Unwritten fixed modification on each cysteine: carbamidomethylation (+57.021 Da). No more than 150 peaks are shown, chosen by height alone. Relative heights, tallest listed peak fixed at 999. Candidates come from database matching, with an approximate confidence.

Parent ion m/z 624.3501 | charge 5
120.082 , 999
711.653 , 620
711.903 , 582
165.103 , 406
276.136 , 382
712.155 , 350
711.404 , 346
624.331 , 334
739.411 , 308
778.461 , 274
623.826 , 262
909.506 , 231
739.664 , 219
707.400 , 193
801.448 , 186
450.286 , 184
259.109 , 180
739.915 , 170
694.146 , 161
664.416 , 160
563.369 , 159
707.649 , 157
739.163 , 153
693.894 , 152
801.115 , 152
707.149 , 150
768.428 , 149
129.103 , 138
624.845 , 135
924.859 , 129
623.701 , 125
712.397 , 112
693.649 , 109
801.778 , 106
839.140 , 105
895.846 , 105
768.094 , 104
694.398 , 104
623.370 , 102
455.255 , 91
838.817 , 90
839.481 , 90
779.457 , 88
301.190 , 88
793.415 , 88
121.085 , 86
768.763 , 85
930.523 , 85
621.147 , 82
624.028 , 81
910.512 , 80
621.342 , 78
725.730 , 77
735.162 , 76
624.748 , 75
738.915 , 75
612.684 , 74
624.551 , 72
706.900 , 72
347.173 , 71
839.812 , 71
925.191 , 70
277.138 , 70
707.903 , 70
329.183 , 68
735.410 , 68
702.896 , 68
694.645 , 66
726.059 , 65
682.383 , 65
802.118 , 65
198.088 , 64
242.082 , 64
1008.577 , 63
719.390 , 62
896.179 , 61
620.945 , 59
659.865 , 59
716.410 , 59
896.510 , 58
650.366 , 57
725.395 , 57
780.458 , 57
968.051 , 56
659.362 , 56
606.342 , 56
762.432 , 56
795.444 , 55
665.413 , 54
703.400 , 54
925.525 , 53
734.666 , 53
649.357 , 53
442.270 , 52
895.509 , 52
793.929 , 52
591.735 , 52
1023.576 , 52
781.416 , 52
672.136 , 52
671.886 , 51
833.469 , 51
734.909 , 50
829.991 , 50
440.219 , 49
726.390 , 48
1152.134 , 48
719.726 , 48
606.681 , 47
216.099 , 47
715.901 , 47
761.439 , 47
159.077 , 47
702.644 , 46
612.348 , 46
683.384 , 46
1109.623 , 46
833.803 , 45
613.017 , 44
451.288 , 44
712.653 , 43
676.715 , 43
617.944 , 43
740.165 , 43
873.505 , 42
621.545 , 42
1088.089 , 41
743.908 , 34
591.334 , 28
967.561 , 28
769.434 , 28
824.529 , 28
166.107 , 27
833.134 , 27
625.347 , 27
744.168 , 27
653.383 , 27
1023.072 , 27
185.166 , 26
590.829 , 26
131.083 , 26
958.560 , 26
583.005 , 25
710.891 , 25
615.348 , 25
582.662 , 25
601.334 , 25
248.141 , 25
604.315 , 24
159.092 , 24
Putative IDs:
1. FQASGLIVKEWNSVKLHATVMNTLFRK (0.99)
PTMs: none
Theoretical neutral mass: 3116.6957 Da
Matched intensity: 41%
Bonds covered: 18 of 26
Source protein: Activating signal cointegrator 1 complex subunit 1 (ASCC1, Q8N9N2)
Location: 289-315
Measured neutral mass: 3116.714 Da
Fragment ions:
mz,ion
120.082,imm(F)
276.136,b2
778.461,y6
909.506,y7
707.400,y12-NH3^2+
801.448,y20^3+ M+1
450.286,y3
259.109,b2-NH3
664.416,y5
563.369,y4
801.115,y20^3+
768.428,y19^3+ M+1
129.103,y1-H2O
801.778,y20^3+ M+2
895.846,y23^3+ M+1
768.094,y19^3+
455.255,y7^2+
838.817,y21^3+
779.457,y6 M+1
121.085,imm(F) M+1
768.763,y19^3+ M+2
621.147,p-NH3^5+ M+1
910.512,y7 M+1
621.342,b11-H2O^2+
725.730,y18^3+ M+1
706.900,y12-H2O^2+
347.173,b3
277.138,b2 M+1
707.903,y12-NH3^2+ M+1
329.183,internal-NTL
726.059,y18^3+ M+2
682.383,y17^3+
802.118,y20^3+ M+3
198.088,internal-ASG-H2O
1008.577,y8
896.179,y23^3+ M+2
620.945,p-NH3^5+
659.865,y11^2+ M+1
896.510,y23^3+ M+3
650.366,y11-H2O^2+
725.395,y18^3+
780.458,y6 M+2
659.362,y11^2+
665.413,y5 M+1
895.509,y23^3+
1023.576,y17^2+ M+1
726.390,y18^3+ M+3
216.099,internal-ASG
715.901,y12^2+
761.439,y6-NH3
1109.623,y9
451.288,y3 M+1
591.334,y10^2+ M+1
1023.072,y17^2+
590.829,y10^2+
248.141,a2
604.315,b6
159.092,imm(W)

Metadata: The biological material was derived from Homo sapiens. The peptides come from proteins digested with trypsin. The fragments were produced by HCD.